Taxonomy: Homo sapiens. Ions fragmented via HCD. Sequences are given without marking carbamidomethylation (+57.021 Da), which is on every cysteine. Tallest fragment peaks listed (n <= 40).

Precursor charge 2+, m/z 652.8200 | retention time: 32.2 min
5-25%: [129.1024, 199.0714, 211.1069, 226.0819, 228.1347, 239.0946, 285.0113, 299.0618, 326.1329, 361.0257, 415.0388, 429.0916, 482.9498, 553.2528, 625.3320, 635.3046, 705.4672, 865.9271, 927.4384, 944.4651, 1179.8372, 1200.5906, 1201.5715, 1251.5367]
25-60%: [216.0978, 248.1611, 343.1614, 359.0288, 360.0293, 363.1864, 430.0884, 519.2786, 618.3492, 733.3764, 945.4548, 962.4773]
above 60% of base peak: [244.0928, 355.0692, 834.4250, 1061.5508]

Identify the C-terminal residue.
Lysine, i.e. K.

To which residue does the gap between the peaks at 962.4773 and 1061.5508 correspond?
That is a gap of 99.0735, so it matches valine (V) (residue mass 99.0684).

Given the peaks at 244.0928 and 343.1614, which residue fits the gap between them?
The two peaks differ by 99.0686; this matches valine (V), residue mass 99.0684.

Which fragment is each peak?
248.1611 = y2+ +TK, 363.1864 = y3+ +D, 519.2786 = y5+ +GV, 618.3492 = y6+ +V, 733.3764 = y7+ +D, 834.4250 = y8+ +T, 962.4773 = y9+ +Q, 1061.5508 = y10+ +V, 244.0928 = b2+ +NE, 343.1614 = b3+ +V, 129.1024 = y1-H2O+, 944.4651 = y9-H2O+, 945.4548 = y9-NH3+, 226.0819 = b2-H2O+, 326.1329 = b3-NH3+, 216.0978 = a2+, 228.1347 = int(VQ)

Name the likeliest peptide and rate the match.
1. NEVQTDVGVDTK - 99%